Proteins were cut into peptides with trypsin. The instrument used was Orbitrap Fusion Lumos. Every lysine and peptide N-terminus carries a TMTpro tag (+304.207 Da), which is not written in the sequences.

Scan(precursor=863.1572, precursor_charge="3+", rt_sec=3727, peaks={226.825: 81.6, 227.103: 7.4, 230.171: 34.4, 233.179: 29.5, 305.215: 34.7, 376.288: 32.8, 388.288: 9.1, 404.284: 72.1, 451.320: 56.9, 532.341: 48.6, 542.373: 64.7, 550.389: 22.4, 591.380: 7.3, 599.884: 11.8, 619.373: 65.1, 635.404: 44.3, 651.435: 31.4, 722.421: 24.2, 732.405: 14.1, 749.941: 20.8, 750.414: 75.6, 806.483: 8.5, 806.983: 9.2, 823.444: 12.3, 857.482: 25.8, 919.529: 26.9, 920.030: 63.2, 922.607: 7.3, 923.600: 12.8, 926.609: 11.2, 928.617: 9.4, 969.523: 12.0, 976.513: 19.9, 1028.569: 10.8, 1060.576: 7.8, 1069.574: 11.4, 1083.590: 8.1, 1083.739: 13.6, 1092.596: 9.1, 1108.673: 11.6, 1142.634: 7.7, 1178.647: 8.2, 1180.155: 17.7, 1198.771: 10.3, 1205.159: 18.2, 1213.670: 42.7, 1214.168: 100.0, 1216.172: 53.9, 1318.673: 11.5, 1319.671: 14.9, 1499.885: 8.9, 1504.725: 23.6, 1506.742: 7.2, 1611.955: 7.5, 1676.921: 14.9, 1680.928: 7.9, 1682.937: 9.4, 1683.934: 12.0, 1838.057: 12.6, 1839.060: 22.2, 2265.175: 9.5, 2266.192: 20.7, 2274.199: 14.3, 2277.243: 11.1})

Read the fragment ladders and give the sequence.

Precursor (3+) at m/z 863.1572: neutral mass 2586.450 Da.

y fragments, read from the C-terminus, starting with one water and one proton (19.018):
y1 451.320: +432.302 = K(+304.21)
y2 550.389: +99.069 = V
y3 651.435: +101.046 = T
y4 1083.739: +432.304 = K(+304.21)
y5 1198.771: +115.032 = D
y ion 1611.955: +413.184 = unidentified residues
y ion 1838.057: +226.102 = a gap (could be E + P, in either order)
From the last y ion to the intact peptide (MH+): 749.40 = unidentified residues

b ions: N-terminus first, starting mass one proton (1.007):
b1 404.284: +403.277 = V with the terminal +304.21
b2 532.341: +128.057 = Q
b3 619.373: +87.032 = S
b4 750.414: +131.041 = M
b6 976.513: +226.099 = a gap (could be E + P, in either order)
b ion 1318.673: +342.160 = unidentified residues
b ion 1504.725: +186.052 = a gap (could be A + D, or E + G, in either order)

b 1318.673 plus y 1198.771 differs from the neutral mass plus two protons by 71.02 = A

These steps get as far as VQSM(226.099 Da)(342.160 Da)ADKTVK, leaving the gaps open.

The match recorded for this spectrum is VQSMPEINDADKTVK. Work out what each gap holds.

- PE: calculated 226.095, observed 226.099
- IND: calculated 342.154, observed 342.160
The peptide's calculated mass is 2586.451 Da.

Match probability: 0.99
Interpreted peaks: y1 451.320; y2 550.389; y3 651.435; y4 1083.739; y4^2 542.373; y5 1198.771; y5^2 599.884; y6^2 635.404; y8^2 749.941; y9 1611.955; y9^2 806.483; y11 1838.057; y11^2 919.529; y13^2 1028.569; y14^2 1092.596; b1 404.284; b2 532.341; b3 619.373; b4 750.414; b6 976.513; b9 1318.673; b11 1504.725; y14-H2O^2 1083.590; b4-H2O 732.405; a1 376.288; a3 591.380; a4 722.421; precursor-NH3^3 857.482; internal-PE 227.103; tag ion 305.215; y9^2 isotope 806.983; b9 isotope 1319.671; y11 isotope 1839.060